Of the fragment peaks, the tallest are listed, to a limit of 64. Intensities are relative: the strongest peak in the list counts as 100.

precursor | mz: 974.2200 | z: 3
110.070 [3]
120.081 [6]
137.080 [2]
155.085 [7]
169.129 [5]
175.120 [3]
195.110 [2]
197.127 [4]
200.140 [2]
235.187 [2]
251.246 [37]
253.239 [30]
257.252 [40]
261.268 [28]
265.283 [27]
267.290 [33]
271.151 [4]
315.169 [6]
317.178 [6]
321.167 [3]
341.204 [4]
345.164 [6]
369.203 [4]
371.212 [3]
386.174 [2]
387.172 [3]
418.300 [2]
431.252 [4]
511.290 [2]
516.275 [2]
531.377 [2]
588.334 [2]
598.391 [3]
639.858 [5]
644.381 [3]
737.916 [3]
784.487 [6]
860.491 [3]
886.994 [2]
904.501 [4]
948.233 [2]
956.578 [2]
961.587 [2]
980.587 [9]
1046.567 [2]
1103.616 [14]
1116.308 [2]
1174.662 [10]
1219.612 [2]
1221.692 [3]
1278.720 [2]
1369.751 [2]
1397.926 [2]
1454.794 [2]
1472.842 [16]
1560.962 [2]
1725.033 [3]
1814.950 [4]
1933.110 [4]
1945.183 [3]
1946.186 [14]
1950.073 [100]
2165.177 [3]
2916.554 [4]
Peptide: (+304.21)-LGVGETLEALNAAVGPGSPVWFK(+304.21)
Est. probability: 90%
Other contenders: n/a
PTMs: a TMTpro tag on the N-terminus and a TMTpro tag on K23 | Elemental formula: C123[13C]14H216N28[15N]4O37 | Calculated monoisotopic mass: 2919.6355 Da | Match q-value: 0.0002 | Neutral mass: 2919.638 Da
Marked peaks:
- Imm-F, 120.081
- b1, 418.300
- y2, 598.391
- y9²⁺, 639.858
- b7-H2O, 956.578
- y5, 980.587
- b8, 1103.616
- b9, 1174.662
- y8, 1221.692
- y9, 1278.720
- b12-H2O, 1454.794
- b12, 1472.842

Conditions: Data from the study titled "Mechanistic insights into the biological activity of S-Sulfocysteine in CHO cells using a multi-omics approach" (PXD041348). Biological source: Cricetulus griseus. Enzymatic digestion was performed using trypsin. The data come from timsTOF Pro.